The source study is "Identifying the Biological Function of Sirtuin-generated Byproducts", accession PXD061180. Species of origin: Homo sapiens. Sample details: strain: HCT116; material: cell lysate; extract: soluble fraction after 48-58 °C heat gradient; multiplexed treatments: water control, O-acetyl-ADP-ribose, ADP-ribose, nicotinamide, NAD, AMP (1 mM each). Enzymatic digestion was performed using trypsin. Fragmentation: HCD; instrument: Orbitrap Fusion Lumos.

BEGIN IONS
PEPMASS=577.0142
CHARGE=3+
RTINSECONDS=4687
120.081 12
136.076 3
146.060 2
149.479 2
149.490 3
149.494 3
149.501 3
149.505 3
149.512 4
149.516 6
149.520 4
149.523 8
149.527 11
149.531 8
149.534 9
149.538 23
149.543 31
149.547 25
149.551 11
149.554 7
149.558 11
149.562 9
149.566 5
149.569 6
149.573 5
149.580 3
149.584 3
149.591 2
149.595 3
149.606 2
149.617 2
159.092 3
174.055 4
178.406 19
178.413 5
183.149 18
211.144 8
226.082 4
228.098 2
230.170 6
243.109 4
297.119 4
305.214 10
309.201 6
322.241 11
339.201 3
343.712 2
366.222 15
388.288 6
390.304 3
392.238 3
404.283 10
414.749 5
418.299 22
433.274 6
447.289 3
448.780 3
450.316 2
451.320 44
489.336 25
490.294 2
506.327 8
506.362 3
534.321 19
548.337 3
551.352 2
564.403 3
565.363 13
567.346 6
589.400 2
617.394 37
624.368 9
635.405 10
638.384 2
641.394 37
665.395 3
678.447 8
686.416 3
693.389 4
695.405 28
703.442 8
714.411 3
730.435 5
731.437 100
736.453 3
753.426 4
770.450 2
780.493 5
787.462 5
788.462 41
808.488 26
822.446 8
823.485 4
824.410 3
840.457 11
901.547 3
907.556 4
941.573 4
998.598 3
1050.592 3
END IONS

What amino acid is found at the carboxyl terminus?
Lysine [K].

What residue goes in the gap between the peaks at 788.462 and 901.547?
gap=113.085; residue=leucine or isoleucine (L/I); residue mass=113.084

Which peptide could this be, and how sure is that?
(+304.21)-LAQNPLFW(+3.99)K(+304.21)
Assignment confidence: 0.90

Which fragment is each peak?
731.44 b4; 451.32 y1; 788.46 y3; 617.39 b3; 641.39 y2; 489.34 b2; 418.30 b1; 120.08 imm(F); 305.21 cleaved tag; 624.37 y2-17; 703.44 a4; 941.57 b6; 901.55 y4; 159.09 imm(W); 390.30 a1; 998.60 y5; 714.41 b4-17; 770.45 y3-18; 589.40 a3